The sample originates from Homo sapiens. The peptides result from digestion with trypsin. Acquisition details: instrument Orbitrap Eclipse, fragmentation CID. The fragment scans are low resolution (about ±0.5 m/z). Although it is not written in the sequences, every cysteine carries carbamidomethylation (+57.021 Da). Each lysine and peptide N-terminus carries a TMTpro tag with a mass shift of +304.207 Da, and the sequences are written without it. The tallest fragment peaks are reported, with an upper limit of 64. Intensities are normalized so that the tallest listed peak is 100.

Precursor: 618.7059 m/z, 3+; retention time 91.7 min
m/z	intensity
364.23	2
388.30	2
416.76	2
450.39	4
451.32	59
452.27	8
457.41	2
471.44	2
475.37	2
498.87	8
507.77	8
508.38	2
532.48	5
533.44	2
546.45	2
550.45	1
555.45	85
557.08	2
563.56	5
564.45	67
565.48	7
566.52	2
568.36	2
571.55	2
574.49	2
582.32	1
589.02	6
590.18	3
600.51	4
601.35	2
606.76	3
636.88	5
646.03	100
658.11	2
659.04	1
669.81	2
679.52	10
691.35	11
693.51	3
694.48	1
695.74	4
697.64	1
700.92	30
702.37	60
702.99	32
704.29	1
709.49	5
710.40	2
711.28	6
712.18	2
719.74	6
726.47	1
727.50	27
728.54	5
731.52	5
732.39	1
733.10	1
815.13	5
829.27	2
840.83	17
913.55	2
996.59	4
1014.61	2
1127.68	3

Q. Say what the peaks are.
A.
b8++: 646.03
b7-H2O++: 555.45
y2: 564.45
b9++: 702.37
y1: 451.32
y3: 727.50
y4: 840.83
b6-H2O++: 498.87
b6++: 507.77
y1 M+1: 452.27
y2 M+1: 565.48
y3 M+1: 728.54
y3-H2O: 709.49
b6-H2O: 996.59
b7: 1127.68
b5++: 457.41
b6: 1014.61
b5: 913.55
y2-H2O: 546.45
y3-H2O M+1: 710.40

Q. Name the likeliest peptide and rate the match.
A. YLNFATLYLK (almost certain)